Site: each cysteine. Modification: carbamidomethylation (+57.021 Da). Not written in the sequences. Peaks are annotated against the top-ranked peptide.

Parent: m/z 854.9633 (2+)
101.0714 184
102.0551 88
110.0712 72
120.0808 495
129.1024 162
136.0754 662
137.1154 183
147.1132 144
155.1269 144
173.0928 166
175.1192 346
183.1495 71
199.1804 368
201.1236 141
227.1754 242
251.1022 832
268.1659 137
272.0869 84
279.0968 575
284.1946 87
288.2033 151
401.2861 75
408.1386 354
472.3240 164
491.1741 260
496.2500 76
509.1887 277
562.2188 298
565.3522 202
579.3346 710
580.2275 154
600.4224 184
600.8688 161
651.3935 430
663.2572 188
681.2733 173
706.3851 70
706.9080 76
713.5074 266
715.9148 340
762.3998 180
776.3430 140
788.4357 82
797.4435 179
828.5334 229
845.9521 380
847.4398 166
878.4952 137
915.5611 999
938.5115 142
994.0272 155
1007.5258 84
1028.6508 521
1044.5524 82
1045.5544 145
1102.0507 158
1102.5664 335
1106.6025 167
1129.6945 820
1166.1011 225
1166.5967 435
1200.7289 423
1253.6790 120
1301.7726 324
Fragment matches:
| m/z | ion |
|---|---|
| 102.06 | immonium E |
| 136.08 | immonium Y |
| 173.09 | internal TA |
| 175.12 | y1 |
| 199.18 | internal LI-CO |
| 201.12 | internal LS |
| 227.18 | internal LI |
| 251.10 | a2 |
| 279.10 | b2 |
| 288.20 | y2 |
| 401.29 | y3 |
| 408.14 | b3 |
| 472.32 | y4 |
| 491.17 | b4-H2O |
| 509.19 | b4 |
| 562.22 | b5-H2O |
| 565.35 | y10²⁺ |
| 580.23 | b5 |
| 600.42 | y5 |
| 600.87 | y11²⁺ |
| 651.39 | y12²⁺ |
| 663.26 | b6-H2O |
| 681.27 | b6 |
| 706.91 | y13-H2O²⁺ |
| 713.51 | y6 |
| 715.91 | y13²⁺ |
| 776.34 | b7-H2O |
| 788.44 | y14-H2O²⁺ |
| 797.44 | y14²⁺ |
| 828.53 | y7 |
| 845.95 | precursor-H2O²⁺ |
| 915.56 | y8 |
| 1028.65 | y9 |
| 1129.69 | y10 |
| 1200.73 | y11 |
| 1301.77 | y12 |
Match: DYETATLSDIKALIR (99%)
Modifications: none; Molecular formula: C75H125N19O26; Precursor mass error: +4.5 ppm; Bond coverage: 14 of 14; From protein: Alpha-actinin-4 (ACTN4, O43707); Location: 440-454; Order taken from the database: none

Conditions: In terms of species, the sample is from Homo sapiens. Sample conditions: material: prostate tissue (FFPE radical prostatectomy); extract: whole cell protein extract, SAX fractionated; method: Super-SILAC spike-in reference, Q Exactive. Enzyme used for proteolysis: trypsin. How were the ions fragmented? By HCD.